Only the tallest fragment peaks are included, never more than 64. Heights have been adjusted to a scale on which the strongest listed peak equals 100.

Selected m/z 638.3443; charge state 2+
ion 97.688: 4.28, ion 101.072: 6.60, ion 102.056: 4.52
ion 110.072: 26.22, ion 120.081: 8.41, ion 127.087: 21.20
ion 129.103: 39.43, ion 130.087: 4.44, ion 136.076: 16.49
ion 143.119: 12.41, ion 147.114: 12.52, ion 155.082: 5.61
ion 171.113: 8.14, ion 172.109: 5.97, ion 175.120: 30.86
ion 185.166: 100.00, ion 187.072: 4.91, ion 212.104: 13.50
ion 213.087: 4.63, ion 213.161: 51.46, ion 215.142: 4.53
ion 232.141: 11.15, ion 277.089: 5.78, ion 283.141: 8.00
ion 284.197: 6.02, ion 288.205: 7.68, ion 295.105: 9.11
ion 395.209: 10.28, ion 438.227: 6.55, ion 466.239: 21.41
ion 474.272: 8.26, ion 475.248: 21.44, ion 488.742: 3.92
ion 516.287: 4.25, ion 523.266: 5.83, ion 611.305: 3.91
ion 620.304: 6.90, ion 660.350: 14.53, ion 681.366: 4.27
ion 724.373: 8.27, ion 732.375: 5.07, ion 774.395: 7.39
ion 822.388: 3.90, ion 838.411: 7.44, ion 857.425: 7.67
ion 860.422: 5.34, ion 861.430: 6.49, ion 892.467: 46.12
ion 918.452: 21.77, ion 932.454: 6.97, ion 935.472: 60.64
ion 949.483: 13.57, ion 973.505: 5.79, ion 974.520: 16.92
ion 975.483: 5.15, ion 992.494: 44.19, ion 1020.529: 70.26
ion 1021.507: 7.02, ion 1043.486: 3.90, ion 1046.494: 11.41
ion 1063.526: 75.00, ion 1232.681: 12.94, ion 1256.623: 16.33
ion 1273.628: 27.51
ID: LVAGPNSK[+43.0058]AYGR
How sure: strong
Modifications: carbamylation on K8
Calculated monoisotopic mass: 1274.6731 Da
Precursor mass error: +0.7 ppm
Intensity explained: 51%
Bonds covered: 9 of 11
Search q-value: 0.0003
Precursor neutral mass: 1274.674 Da
Residues the ladder does not order: L1-V2, S7-K8
Explained peaks:
175.120 → y1
232.141 → y2
395.209 → y3
466.239 → y4
724.373 → y6
838.411 → y7
935.472 → y8
992.494 → y9
1063.526 → y10
213.161 → b2
284.197 → b3
918.452 → y8-NH3
523.266 → y10-H2O^2
185.166 → a2
127.087 → int. GP-CO
143.119 → int. VA-CO
155.082 → int. GP
171.113 → int. VA
212.104 → int. PN
136.076 → immonium Y

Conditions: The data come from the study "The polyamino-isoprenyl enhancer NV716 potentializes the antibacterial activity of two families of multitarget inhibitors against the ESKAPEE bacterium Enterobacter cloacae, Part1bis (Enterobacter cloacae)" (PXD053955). The specimen is from Enterobacter cloacae. Conditions of this sample: strain: ATCC 23355; material: cell lysate; extract: streptavidin enrichment of click-labelled proteins. Digestion: trypsin. The measurements were made on Q Exactive Plus. The peak lists were processed by MaxQuant, which moves fragments of known charge to their 1+ m/z.